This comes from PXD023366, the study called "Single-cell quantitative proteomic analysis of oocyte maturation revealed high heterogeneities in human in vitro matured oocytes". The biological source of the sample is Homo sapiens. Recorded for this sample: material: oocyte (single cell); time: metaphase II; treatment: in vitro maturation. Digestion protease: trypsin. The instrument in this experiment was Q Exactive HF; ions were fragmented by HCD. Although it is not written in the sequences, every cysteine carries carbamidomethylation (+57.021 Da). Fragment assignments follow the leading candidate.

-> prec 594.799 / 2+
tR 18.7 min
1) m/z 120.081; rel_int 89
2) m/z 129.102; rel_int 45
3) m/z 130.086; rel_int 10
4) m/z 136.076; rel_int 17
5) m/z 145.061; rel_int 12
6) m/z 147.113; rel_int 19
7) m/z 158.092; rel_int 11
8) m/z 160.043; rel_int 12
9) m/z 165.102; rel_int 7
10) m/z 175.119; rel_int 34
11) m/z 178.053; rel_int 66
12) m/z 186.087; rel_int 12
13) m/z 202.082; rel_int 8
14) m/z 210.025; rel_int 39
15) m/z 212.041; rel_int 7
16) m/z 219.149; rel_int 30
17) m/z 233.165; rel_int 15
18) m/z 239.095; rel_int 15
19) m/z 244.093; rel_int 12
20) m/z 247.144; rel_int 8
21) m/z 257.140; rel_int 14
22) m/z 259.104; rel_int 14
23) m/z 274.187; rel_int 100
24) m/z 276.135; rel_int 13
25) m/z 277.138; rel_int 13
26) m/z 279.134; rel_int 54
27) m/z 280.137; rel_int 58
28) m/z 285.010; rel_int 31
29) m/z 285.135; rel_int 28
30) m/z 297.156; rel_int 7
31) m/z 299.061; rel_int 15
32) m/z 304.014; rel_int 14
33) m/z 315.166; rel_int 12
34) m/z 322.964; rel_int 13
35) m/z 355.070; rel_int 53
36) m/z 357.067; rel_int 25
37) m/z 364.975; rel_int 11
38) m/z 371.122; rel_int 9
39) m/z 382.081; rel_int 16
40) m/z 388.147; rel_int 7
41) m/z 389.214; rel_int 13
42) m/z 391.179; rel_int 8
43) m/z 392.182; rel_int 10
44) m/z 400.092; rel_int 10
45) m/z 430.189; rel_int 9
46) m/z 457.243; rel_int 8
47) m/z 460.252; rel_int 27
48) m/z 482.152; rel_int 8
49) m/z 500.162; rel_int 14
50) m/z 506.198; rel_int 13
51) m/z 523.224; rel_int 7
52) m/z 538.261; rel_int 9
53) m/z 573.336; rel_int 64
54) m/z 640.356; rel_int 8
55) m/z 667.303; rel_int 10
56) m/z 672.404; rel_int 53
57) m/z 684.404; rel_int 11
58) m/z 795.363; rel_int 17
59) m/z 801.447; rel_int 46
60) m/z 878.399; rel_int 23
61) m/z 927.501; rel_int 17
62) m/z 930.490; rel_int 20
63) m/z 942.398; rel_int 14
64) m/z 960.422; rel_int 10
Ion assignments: 175.119 is y1 +R, 274.187 is y2 +V, 389.214 is y3 +D, 460.252 is y4 +A, 573.336 is y5 +L, 672.404 is y6 +V, 801.447 is y7 +E, 930.490 is y8 +E, 145.061 is b2 +SG, 259.104 is b3 +N, 388.147 is b4 +E, 158.092 is y1-17, 371.122 is b4-17, 500.162 is b5-17
Likeliest peptide: SGNEEVLADVR - confident
Modified residues: none
Molecular formula: C48H81N15O20
Monoisotopic mass: 1187.5782 Da
Explained intensity: 30%
Bonds covered: 9 of 10
Protein match: Glutamine-dependent NAD(+) synthetase (NADSYN1, Q6IA69)
Location: 382-392